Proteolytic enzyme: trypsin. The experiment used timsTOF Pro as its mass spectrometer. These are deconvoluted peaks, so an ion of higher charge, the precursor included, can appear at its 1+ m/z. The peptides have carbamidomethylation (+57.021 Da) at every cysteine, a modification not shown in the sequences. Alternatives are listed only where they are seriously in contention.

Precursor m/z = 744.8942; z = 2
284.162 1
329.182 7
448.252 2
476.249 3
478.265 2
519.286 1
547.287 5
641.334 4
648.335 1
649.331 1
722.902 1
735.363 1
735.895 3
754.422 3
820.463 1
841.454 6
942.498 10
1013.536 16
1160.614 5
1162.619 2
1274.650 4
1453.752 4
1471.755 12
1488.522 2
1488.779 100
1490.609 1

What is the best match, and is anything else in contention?
K(hib)NFATSLYSMIK
Match probability: 0.90
Other possibilities: none found

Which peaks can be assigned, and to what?
1488.779 is precursor+; 1013.536 is y9+; 942.498 is y8+; 329.182 is b2+; 841.454 is y7+; 1160.614 is y10+; 547.287 is b4+; 1274.650 is y11+; 641.334 is y5+; 735.895 is precursor-H2O++; 754.422 is y6+; 476.249 is b3+; 478.265 is y4+; 448.252 is a3+; 735.363 is b6+; 648.335 is b5+

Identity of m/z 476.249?
mz=476.249; ion=b3+; description=the first 3 residues (KNF), charge 1+

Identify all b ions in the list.
b2, b3, b4, b5 and b6.

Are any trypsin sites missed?
None were missed.

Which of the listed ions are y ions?
y4, y5, y6, y7, y8, y9, y10 and y11.